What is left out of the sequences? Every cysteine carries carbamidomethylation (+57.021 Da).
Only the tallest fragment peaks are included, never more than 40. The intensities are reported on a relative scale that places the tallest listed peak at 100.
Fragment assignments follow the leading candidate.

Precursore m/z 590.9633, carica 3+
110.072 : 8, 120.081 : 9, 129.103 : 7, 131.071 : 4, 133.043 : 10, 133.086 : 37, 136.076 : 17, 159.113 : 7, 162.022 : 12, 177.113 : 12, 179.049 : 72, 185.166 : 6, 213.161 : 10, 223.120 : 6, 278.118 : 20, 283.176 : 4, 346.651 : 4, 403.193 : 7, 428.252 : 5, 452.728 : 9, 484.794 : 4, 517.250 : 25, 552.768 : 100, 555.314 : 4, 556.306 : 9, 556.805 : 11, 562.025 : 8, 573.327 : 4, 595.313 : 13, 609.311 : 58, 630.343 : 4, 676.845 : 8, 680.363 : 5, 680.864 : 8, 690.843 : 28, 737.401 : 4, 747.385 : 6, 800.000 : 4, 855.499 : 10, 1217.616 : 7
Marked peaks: b(10)(2+) at 552.768 | y(1) at 179.049 | b(11)(2+) at 609.311 | b(12)(2+) at 690.843 | b(9)(2+) at 517.250 | y(2) at 278.118 | immonium Y at 136.076 | immonium C(cam) at 133.043 | LV internal at 213.161 | b(8)(2+) at 452.728 | immonium H at 110.072 | b(7)(2+) at 403.193 | b(11) at 1217.616 | LV-28 internal at 185.166 | b(13)(2+) at 747.385 | b(6)(2+) at 346.651
Candidate: HLCGSHLVEALYLVC
Estimated confidence: firm, 99%
Chemical formula: C78H123N21O22S2
Monoisotopic mass: 1769.8593 Da
Residues the ladder does not order: H1-H6

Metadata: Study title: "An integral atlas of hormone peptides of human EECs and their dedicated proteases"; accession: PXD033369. The sample comes from Homo sapiens. Experimental condition: genotype: wild type. Undigested sample; no protease applied. Tandem mass spectra were obtained on Orbitrap Exploris 480.